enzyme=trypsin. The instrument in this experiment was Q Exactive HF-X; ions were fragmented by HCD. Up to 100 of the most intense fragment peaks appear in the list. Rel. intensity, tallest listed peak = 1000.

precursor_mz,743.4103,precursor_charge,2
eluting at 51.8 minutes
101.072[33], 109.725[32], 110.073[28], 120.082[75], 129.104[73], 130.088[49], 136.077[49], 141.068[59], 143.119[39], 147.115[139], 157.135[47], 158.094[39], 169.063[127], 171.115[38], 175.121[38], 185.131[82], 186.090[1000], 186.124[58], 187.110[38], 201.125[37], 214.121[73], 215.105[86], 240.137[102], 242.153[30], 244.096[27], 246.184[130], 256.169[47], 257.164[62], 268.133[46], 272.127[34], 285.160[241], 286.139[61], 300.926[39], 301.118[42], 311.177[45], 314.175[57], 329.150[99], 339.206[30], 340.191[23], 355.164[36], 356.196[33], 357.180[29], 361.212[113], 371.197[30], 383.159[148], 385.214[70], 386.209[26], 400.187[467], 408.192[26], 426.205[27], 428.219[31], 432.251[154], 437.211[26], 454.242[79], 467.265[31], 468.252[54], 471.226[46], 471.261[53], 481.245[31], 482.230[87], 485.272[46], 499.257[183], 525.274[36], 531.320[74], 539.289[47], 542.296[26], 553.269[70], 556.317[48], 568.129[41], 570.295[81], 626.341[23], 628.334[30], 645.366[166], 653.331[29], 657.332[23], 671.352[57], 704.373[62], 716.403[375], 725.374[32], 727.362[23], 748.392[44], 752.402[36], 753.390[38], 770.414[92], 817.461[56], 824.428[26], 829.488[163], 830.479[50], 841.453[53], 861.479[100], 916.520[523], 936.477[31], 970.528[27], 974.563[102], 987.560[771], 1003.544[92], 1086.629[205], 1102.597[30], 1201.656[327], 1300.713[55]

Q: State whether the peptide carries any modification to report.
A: No modifications to list.

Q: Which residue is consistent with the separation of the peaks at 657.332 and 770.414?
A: The distance between the peaks is 113.082, which fits the residue mass of leucine or isoleucine (L/I), 113.084.

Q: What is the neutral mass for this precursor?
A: It comes to 1484.806 Da, via (m/z − 1.00728) × 2.

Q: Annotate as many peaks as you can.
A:
147.12	y1+
246.18	y2+
361.21	y3+
432.25	y4+
531.32	y5+
645.37	y6+
716.40	y7+
829.49	y8+
916.52	y9+
987.56	y10+
1086.63	y11+
1201.66	y12+
186.09	b2+
285.16	b3+
400.19	b4+
499.26	b5+
570.30	b6+
657.33	b7+
770.41	b8+
841.45	b9+
129.10	y1-H2O+
130.09	y1-NH3+
628.33	y6-NH3+
970.53	y10-NH3+
169.06	b2-NH3+
268.13	b3-NH3+
383.16	b4-NH3+
481.25	b5-H2O+
482.23	b5-NH3+
553.27	b6-NH3+
752.40	b8-H2O+
753.39	b8-NH3+
824.43	b9-NH3+
158.09	a2+
257.16	a3+
471.26	a5+
542.30	a6+
143.12	internal VA-CO
157.14	internal LA-CO
171.12	internal VA
185.13	internal LA
186.12	internal NV-CO
187.11	internal VD-CO
201.13	internal SL
214.12	internal NV
215.11	internal VD
314.18	internal VDV
329.15	internal NVD
356.20	internal ANVA
385.21	internal VDVA
386.21	internal SLAN
428.22	internal NVDV

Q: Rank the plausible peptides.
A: ANVDVASLANVADVK, 99%

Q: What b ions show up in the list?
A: b2, b3, b4, b5, b6, b7, b8 and b9.

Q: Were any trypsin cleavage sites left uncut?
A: Zero.

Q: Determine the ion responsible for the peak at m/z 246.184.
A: For m/z 246.184, the assignment is y2+: the last 2 residues (VK), charge 1+.

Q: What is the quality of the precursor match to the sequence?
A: m/z (calc) = 743.3990; error = +15.2 ppm.